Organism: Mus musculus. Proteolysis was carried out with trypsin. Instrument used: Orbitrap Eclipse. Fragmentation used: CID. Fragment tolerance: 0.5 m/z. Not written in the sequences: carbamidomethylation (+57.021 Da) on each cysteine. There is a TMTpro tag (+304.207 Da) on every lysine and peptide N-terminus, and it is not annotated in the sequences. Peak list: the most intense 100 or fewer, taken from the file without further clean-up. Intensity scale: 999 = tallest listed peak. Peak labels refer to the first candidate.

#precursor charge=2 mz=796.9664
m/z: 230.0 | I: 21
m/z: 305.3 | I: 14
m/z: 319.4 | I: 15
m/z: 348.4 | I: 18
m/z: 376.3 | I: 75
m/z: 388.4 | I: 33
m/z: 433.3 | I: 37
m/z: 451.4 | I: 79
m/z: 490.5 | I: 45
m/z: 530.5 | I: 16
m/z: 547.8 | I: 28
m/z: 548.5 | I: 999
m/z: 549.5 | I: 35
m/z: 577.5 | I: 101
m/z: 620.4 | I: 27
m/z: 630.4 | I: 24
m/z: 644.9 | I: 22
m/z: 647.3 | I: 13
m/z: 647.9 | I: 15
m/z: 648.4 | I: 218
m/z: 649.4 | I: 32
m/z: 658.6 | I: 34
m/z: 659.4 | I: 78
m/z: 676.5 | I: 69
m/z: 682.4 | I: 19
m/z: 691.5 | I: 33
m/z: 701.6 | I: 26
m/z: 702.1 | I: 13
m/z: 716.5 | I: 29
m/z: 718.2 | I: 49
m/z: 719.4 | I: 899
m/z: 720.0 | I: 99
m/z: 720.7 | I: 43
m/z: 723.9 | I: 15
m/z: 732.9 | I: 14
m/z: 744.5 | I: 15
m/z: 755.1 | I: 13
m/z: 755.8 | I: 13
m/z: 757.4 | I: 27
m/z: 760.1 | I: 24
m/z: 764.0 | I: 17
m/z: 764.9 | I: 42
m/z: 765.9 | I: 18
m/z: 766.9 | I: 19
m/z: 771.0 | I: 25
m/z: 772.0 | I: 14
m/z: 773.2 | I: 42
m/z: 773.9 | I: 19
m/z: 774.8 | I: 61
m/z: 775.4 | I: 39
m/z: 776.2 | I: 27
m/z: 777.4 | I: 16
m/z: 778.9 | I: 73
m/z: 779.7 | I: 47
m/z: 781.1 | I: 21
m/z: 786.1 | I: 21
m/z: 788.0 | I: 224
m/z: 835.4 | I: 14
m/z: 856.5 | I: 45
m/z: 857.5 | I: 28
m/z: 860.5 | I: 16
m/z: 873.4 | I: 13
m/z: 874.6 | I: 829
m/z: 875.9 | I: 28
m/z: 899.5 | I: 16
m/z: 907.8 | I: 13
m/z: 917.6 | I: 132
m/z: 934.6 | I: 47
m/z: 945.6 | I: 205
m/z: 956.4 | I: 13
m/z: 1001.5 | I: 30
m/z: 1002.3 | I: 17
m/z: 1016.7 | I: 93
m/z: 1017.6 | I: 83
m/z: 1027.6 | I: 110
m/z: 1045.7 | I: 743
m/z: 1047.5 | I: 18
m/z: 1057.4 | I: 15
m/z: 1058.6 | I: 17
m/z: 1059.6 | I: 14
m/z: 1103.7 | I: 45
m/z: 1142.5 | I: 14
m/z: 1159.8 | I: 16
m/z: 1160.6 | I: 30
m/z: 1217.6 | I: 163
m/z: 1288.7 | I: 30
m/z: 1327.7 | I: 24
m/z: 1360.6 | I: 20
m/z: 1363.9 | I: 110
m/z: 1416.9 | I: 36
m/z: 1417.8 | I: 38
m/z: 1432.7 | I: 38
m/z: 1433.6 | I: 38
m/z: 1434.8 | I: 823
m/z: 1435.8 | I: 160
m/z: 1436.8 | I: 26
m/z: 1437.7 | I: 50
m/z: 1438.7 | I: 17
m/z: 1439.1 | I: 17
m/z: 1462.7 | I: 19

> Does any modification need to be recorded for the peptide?
Nope.

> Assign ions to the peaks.
451.4 y1; 548.5 y2; 676.5 y3; 874.6 y5; 945.6 y6; 1016.7 y7; 1103.7 y8; 1160.6 y9; 1217.6 y10; 376.3 b1; 490.5 b3; 577.5 b4; 648.4 b5; 719.4 b6; 917.6 b8; 1045.7 b9; 658.6 y3-H2O; 659.4 y3-NH3; 630.4 b5-H2O; 701.6 b6-H2O; 1027.6 b9-H2O; 620.4 a5; 691.5 a6; 788.0 p-H2O^2+; 549.5 y2 iso1; 649.4 b5 iso1

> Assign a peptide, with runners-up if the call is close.
1) AGGSAAPTQPK	99%